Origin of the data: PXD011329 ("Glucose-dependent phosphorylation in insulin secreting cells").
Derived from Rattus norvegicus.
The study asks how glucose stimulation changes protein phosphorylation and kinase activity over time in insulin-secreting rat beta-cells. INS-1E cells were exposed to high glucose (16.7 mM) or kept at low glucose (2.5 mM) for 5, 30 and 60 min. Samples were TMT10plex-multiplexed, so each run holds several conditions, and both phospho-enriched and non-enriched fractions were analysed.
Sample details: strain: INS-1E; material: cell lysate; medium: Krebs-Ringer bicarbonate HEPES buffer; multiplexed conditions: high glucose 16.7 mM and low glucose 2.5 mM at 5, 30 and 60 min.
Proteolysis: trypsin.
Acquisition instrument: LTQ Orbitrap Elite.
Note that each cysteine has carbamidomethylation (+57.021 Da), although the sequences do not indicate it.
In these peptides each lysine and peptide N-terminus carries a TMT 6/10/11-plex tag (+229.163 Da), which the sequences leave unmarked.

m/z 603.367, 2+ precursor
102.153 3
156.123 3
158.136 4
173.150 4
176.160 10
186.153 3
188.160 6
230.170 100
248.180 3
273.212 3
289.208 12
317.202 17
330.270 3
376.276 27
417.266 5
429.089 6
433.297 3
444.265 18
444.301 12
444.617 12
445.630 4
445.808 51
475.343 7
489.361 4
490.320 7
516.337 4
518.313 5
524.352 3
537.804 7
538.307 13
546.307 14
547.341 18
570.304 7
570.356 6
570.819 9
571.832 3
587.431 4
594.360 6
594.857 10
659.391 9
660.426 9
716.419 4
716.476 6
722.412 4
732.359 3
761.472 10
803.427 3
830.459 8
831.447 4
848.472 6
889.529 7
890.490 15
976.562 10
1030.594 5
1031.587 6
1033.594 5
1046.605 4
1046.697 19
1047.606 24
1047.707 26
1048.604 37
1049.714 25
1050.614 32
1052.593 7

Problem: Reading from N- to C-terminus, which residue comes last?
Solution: Lysine (K)

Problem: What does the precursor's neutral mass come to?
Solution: Using (m/z − 1.00728) × 2, the mass is 1204.719 Da.

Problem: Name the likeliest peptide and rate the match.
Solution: SQTLGNK [0.99]

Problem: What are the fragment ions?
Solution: 230.170 whole tag, 289.208 a1+, 317.202 b1+, 376.276 y1+, 417.266 a2+, 490.320 y2+, 518.313 a3+, 546.307 b3+, 547.341 y3+, 594.360 precursor-H2O++, 594.857 precursor-NH3++, 659.391 b4+, 660.426 y4+, 716.419 b5+, 761.472 y5+, 830.459 b6+, 889.529 y6+